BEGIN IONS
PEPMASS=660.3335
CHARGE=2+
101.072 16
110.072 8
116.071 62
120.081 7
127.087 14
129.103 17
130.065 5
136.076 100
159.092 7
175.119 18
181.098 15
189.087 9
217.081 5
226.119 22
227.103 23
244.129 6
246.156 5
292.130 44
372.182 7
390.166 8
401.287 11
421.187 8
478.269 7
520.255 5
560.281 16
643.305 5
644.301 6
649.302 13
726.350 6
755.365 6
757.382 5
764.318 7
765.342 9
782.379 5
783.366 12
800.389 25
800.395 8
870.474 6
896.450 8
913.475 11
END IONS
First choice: K[Carbamyl]VNDSGVGIYQP [75%]
Neutral mass: 1318.652 Da
Fragment matches: 116.071 y1, 244.129 y2, 644.301 b6, 800.389 b8, 913.475 b9, 226.119 y2-H2O, 227.103 y2-NH3, 390.166 y3-NH3, 726.350 b7-NH3, 782.379 b8-H2O, 783.366 b8-NH3, 896.450 b9-NH3, 292.130 int. YQ, 101.072 Q immonium, 136.076 Y immonium

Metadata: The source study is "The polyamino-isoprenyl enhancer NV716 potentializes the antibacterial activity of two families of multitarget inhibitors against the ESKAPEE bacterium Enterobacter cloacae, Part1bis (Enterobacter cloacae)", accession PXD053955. The sample was sourced from Enterobacter cloacae. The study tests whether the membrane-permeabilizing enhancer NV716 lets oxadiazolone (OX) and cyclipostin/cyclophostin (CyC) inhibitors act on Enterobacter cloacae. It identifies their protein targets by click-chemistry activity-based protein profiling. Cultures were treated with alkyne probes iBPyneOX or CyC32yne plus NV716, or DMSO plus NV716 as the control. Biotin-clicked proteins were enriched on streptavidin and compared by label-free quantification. The sample: strain: ATCC 23355; material: cell lysate; extract: streptavidin enrichment of click-labelled proteins. The peptides come from proteins digested with trypsin. Note that the instrument was Q Exactive Plus. These are deconvoluted peaks, so an ion of higher charge, the precursor included, can appear at its 1+ m/z.